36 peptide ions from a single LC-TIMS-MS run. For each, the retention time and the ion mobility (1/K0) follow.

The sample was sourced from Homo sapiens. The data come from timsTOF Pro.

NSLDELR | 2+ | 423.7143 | 30.6 min | 0.799
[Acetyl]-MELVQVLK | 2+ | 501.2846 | 93.9 min | 0.849
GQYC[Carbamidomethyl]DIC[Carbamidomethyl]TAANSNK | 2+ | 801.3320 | 30.5 min | 1.016
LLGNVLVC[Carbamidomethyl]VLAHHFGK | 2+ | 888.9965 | 82.6 min | 1.149
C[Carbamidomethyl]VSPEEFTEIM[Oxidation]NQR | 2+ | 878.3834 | 53.3 min | 1.064
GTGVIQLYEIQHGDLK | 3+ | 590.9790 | 59.5 min | 0.854
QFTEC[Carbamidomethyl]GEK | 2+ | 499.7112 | 15.6 min | 0.835
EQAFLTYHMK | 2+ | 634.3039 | 42.7 min | 0.955
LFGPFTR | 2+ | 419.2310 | 53.4 min | 0.778
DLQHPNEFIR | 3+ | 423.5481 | 42.6 min | 0.798
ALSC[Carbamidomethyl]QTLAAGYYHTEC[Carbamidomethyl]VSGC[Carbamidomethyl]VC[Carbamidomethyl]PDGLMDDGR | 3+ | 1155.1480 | 67.9 min | 1.092
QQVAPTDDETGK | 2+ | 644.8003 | 19.9 min | 0.907
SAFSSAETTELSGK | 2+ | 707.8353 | 40.4 min | 0.970
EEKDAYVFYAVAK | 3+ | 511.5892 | 51.4 min | 0.802
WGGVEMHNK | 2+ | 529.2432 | 23.8 min | 0.850
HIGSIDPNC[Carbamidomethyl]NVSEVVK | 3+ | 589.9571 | 45.4 min | 0.792
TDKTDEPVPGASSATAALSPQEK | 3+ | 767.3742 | 44.8 min | 0.903
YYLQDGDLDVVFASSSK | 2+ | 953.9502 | 77.8 min | 1.150
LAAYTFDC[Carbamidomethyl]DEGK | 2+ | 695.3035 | 43.9 min | 0.960
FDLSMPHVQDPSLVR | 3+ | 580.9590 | 69.1 min | 0.822
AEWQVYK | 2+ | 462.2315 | 37.2 min | 0.807
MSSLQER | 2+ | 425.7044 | 15.2 min | 0.783
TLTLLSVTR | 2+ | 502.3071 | 58.6 min | 0.843
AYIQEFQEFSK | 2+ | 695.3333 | 59.0 min | 0.982
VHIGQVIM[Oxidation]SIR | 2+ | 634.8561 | 47.2 min | 0.945
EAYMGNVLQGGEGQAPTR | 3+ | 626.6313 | 49.7 min | 0.912
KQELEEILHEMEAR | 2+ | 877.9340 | 64.1 min | 1.112
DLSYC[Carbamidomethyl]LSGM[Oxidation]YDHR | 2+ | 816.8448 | 45.5 min | 1.057
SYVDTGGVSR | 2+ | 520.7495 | 27.5 min | 0.839
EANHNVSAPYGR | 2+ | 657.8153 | 19.7 min | 0.925
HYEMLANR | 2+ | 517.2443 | 22.8 min | 0.845
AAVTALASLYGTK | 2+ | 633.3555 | 59.7 min | 0.949
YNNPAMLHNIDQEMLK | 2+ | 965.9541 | 58.1 min | 1.150
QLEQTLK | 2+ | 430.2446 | 22.0 min | 0.799
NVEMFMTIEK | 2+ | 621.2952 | 62.3 min | 0.912
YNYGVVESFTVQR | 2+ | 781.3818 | 61.3 min | 1.023